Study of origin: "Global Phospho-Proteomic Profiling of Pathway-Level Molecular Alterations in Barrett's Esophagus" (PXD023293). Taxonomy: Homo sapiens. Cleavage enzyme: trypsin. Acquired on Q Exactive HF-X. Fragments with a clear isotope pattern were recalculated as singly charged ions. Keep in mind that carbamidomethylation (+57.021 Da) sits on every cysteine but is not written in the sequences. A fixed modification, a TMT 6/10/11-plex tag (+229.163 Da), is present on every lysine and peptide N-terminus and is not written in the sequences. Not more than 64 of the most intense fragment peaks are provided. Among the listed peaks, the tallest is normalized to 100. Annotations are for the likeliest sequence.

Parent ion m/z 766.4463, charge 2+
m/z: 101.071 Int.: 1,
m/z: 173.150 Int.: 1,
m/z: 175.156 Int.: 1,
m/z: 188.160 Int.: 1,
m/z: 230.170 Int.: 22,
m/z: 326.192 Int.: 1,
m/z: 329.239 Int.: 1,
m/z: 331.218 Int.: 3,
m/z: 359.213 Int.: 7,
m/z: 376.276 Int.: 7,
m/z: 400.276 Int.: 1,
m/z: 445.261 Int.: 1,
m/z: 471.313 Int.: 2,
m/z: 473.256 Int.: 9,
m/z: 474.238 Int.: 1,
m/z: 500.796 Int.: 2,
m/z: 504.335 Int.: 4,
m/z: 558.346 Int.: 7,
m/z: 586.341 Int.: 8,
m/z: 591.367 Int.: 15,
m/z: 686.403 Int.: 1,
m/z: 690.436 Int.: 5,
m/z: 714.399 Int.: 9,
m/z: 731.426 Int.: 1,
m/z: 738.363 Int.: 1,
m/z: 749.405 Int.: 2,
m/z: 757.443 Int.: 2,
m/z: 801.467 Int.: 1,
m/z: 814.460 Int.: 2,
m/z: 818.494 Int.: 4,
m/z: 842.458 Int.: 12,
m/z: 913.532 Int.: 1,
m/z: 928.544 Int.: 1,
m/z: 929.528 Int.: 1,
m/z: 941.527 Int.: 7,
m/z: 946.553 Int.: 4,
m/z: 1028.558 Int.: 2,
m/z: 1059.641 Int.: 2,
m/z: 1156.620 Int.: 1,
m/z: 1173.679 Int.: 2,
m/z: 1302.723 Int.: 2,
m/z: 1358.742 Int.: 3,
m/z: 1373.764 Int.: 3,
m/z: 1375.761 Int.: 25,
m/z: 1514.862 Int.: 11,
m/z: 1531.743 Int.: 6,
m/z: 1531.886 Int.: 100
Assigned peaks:
  1531.89 precursor
  230.17 whole tag
  591.37 y_3
  842.46 b_5
  473.26 b_2
  714.40 b_4
  586.34 b_3
  941.53 b_6
  376.28 y_1
  558.35 a_3
  359.21 b_1
  690.44 y_4
  946.55 y_6
  504.34 y_2
  818.49 y_5
  331.22 a_1
  1173.68 y_8
  814.46 a_5
  1028.56 b_7
  1059.64 y_7
  757.44 precursor-H2O++
  929.53 y_6-NH3
  445.26 a_2
  913.53 a_6
  1156.62 b_8
  801.47 y_5-NH3
  101.07 Imm-Q
  686.40 a_4
  928.54 y_6-H2O
Match: ENIQQVSQK (0.99)
Calculated monoisotopic mass: 1530.8772 Da | Bond coverage: 8 of 8 | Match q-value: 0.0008 | Taxon: Homo sapiens